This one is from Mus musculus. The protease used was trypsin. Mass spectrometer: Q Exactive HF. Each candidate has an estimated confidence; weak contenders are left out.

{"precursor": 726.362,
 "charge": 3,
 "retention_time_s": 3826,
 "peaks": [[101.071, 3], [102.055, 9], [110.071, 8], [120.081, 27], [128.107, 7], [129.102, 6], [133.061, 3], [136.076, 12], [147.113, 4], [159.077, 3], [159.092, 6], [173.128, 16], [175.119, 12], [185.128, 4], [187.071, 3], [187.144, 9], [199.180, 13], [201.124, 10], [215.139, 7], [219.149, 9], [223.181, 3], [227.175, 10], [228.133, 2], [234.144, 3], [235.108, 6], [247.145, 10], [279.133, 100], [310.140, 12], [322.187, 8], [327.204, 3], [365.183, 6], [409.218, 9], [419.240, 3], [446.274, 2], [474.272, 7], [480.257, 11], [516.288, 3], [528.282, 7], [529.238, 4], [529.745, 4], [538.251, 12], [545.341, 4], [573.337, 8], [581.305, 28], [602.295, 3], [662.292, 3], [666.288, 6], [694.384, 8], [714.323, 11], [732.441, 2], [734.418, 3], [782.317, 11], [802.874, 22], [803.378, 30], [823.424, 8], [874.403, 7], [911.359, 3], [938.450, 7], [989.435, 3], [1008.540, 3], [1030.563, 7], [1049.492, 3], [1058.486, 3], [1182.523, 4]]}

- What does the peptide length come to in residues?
  Length: 20 residues.

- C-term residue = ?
  Arginine, written R.

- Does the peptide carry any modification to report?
  Nope.

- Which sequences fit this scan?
  #1 VFVGGLPPDIDEDEITASFR [almost certain]

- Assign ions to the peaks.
  102.055 immonium E
120.081 immonium F
175.119 y1
219.149 a2
228.133 int. GGL
247.145 b2
310.140 int. PPD
322.187 y2
327.204 int. VGGL
409.218 y3
480.257 y4
538.251 int. PPDID
545.341 a6
573.337 b6
581.305 y5
694.384 y6
802.874 y14^2
803.378 y14^2 M+1
823.424 y7
938.450 y8
1049.492 y9-H2O
1182.523 y10

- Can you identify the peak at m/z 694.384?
  It is y6 at m/z 694.384: the last 6 residues (ITASFR), charge 1+.

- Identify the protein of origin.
  Cytoplasmic polyadenylation element-binding protein 2 (Cpeb2, Q812E0), residues 266 to 285 (shared; other genes: 2).

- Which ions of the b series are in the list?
  b2 and b6.